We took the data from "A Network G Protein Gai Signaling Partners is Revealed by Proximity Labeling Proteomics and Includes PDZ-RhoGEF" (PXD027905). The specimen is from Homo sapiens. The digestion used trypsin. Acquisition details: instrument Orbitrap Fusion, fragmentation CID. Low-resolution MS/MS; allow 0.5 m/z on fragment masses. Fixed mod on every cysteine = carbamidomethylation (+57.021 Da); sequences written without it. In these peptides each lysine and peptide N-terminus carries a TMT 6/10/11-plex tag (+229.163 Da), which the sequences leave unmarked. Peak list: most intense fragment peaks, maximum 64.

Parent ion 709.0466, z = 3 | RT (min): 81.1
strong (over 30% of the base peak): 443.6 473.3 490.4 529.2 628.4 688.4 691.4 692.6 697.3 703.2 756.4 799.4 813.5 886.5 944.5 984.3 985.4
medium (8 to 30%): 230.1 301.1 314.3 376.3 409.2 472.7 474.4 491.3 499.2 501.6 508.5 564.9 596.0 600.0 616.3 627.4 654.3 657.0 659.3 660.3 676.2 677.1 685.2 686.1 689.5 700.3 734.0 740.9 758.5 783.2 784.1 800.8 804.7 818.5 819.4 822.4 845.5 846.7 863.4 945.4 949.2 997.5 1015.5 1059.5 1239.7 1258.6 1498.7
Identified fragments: no ion series assigned
Putative peptide: no peptide assigned
Precursor neutral mass: 2124.118 Da